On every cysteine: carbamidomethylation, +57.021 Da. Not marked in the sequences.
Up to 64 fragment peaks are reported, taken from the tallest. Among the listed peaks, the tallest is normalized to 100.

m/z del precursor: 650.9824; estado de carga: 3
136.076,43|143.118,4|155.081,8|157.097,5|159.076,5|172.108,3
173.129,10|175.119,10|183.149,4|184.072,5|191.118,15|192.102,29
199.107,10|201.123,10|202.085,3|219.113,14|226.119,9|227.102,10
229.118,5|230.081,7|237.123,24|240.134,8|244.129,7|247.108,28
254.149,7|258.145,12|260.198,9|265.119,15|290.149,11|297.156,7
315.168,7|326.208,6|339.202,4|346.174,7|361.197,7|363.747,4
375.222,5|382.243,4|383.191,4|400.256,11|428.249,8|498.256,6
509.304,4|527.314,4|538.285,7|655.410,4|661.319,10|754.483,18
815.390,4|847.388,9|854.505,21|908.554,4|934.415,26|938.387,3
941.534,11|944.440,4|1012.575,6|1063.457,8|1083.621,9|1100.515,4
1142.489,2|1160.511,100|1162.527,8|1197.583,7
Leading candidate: YTVGVTGLPESGEYHWR (very high, 99%)
Explained intensity: 54%; Residues the ladder does not order: Y1-T2, V3-L8, G12-E13
Fragment annotation: 136.076 imm. Y, 157.097 internal-VG, 159.076 internal-TG, 173.129 internal-TV-28, 175.119 y1, 199.107 internal-PE-28, 201.123 internal-TV, 227.102 internal-PE, 237.123 a2, 240.134 internal-TVG-18, 247.108 b2-18, 258.145 internal-TVG, 265.119 b2, 315.168 internal-GVTG, 346.174 b3-18, 361.197 y2, 498.256 y3, 661.319 y4, 847.388 y6, 934.415 y7, 1063.457 y8, 1160.511 y9

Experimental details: Species of origin: Verticillium dahliae JR2. Conditions of this sample: strain: JR2; material: mycelium; medium: potato dextrose medium; time: 5 days growth; extract: GFP-Trap pull-down eluate. Digested with trypsin. MS used: Q Exactive HF. Fragment peaks have been charge-reduced to 1+ wherever their charge could be determined.